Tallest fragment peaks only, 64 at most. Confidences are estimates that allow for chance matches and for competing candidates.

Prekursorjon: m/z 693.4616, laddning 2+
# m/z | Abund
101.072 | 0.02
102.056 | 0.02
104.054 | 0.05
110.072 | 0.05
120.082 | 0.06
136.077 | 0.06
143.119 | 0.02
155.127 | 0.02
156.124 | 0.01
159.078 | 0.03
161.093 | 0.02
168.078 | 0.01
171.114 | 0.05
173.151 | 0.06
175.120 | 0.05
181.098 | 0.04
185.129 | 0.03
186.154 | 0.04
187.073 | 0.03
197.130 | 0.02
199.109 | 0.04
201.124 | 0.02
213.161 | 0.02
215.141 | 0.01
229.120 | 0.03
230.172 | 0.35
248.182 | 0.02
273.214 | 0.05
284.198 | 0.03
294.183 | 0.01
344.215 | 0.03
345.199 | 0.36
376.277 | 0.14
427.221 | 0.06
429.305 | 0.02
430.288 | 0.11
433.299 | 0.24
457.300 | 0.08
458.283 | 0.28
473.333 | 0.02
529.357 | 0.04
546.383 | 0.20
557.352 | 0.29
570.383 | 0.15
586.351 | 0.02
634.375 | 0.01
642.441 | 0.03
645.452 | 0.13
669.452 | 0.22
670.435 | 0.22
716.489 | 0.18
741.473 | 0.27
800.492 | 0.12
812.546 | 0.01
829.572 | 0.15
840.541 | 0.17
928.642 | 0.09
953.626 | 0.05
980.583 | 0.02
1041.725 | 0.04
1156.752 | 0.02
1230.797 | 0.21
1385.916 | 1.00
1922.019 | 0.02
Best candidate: [+229.1629]-DIVLAVIGK[+229.1629]
Chance of being right: 99%
PTMs: a TMT 6/10/11-plex tag on the N-terminus and a TMT 6/10/11-plex tag on K9; Calculated mass: 1384.9059 Da; Cleavages seen: 8 of 8; Protein's organism: Cupriavidus necator; Order not fixed by the main ion series: none
Identified fragments:
1385.916,prec
345.199,b1
230.172,whole tag
557.352,b3
458.283,b2
741.473,b5
433.299,y2
670.435,b4
546.383,y3
716.489,y5
840.541,b6
829.572,y6
376.277,y1
645.452,y4
430.288,a2
928.642,y7
953.626,b7
171.114,int. AV
529.357,a3
1041.725,y8
284.198,int. VLA
185.129,int. LA
642.441,a4
143.119,int. AV-28
213.161,int. IV
812.546,y6-17

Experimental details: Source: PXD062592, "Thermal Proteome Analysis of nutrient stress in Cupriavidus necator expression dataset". The sample under study is from Cupriavidus necator H16. The sample: strain: H16; material: cells. Cleavage enzyme: trypsin. Instrument: Q Exactive. Peaks come from MaxQuant's processed lists, in which most multiply charged fragments are given as 1+.